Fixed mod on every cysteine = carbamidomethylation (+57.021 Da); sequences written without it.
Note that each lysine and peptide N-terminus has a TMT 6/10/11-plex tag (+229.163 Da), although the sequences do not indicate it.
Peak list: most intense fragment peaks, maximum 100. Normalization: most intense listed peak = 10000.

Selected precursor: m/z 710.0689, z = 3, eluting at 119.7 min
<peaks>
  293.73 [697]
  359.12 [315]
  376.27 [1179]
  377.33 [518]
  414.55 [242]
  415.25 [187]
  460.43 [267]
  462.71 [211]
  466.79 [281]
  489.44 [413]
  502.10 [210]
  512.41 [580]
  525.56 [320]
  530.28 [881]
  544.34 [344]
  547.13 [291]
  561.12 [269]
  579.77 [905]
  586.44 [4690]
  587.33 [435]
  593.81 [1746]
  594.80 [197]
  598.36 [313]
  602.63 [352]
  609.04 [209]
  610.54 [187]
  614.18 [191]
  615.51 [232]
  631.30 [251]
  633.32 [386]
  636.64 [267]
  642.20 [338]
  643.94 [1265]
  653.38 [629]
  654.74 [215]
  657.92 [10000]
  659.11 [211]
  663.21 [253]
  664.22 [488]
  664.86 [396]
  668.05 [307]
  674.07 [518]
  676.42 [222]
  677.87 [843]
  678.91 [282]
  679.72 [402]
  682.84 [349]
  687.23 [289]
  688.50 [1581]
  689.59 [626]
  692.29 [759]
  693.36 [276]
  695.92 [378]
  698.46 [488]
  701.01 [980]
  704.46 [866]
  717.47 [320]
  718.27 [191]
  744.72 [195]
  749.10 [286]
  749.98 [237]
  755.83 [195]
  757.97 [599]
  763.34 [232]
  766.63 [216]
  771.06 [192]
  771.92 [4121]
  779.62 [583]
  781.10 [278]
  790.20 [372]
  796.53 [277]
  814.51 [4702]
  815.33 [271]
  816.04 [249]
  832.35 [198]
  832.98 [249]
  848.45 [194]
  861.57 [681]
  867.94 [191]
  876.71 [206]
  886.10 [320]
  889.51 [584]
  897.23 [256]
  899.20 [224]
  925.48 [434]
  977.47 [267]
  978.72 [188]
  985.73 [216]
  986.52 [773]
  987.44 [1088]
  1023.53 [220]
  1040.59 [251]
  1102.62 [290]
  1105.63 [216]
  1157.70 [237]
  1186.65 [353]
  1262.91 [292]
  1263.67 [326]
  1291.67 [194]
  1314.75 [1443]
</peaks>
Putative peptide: KECFYQPMPLK
ID confidence: near certain
Elemental formula: C90[13C]12H161N18[15N]3O23S2 | Explained intensity: 44% | Bonds covered: 7 of 10 | Protein match: Transmembrane emp24 domain-containing protein 5 (Tmed5, Q9CXE7) | Residues: 45-55 | Protein's organism: Mus musculus | Precursor neutral mass: 2127.185 Da | Stretches of unproven order: K1-F4
Annotation: y1 at 376.27; y2 at 489.44; y3 at 586.44; y4 at 717.47; y5 at 814.51; y7 at 1105.63; b4 at 1023.53; b5 at 1186.65; b5^2+ at 593.81; b6 at 1314.75; b6^2+ at 657.92; a2 at 688.50; p-H2O^3+ at 704.46; y5 isotope at 815.33

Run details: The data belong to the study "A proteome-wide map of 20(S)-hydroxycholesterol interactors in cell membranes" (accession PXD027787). Sample source (organism): Mus musculus. Conditions of this sample: strain: NIH3T3; material: cell lysate; extract: biotinylated 20(S)-hydroxycholesterol probe pulldown; method: TMT6plex labelling, real-time search. Proteins were proteolysed with trypsin. Fragmented using CID. Fragment tolerance: 0.5 m/z.